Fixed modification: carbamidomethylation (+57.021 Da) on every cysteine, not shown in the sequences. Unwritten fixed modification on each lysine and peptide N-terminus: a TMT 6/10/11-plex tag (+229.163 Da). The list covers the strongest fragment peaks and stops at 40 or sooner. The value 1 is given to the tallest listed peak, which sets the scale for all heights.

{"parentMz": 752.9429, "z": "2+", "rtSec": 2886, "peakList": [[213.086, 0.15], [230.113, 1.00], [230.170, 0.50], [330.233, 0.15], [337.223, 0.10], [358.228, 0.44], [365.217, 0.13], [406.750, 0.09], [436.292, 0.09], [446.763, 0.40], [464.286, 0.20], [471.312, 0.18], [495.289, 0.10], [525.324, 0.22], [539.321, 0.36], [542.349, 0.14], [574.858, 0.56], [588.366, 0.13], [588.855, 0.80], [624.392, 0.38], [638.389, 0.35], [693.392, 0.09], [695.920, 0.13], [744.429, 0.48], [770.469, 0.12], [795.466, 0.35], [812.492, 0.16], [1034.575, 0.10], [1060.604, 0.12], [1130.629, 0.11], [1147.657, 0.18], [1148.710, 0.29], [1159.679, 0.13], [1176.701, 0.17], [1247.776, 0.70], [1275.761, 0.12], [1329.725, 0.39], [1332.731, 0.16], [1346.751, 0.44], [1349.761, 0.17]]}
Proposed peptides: {"QIANRPPAVVPN": "secure"}
Mass error: -0.8 ppm
Share of listed intensity explained: 75%
Cleavages seen: 7 of 11
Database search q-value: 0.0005
From protein: RE02040p (TwdlY, Q8IR10)
Position in protein: 226-237
Organism: Drosophila melanogaster
Specificity: one end was not made by the enzyme
Order not shown by the fragments: N4-R5, P6-A8, P11-N12
Marked peaks:
- 230.113: y2 +PN
- 693.392: y7
- 1034.575: y10 +ANR
- 1147.657: y11 +I
- 358.228: b1 +Q
- 471.312: b2 +I
- 542.349: b3 +A
- 812.492: b5 +NR
- 539.321: b8^2+ +PPA
- 1176.701: b9 +V
- 588.855: b9^2+
- 1275.761: b10 +V
- 638.389: b10^2+
- 213.086: y2-17
- 1130.629: y11-17
- 525.324: b3-17
- 795.466: b5-17
- 446.763: b6-17^2+
- 495.289: b7-17^2+
- 1060.604: b8-17
- 1159.679: b9-17
- 330.233: a1
- 1148.710: a9
- 1247.776: a10
- 744.429: precursor-17^2+
- 365.217: internal-PPAV
- 464.286: internal-PPAVV
- 230.170: tag ion

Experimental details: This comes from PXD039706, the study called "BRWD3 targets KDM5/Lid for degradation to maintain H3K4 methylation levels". The sample was obtained from Drosophila melanogaster. Sample details: material: embryos; time: 18-24 h after egg laying; extract: anti-HA immunoprecipitation; mixed conditions: BRWD3-HA IP and Oregon-R control IP, 3 replicates each. Protease: trypsin. MS2 spectra: HCD, acquired on Orbitrap Fusion.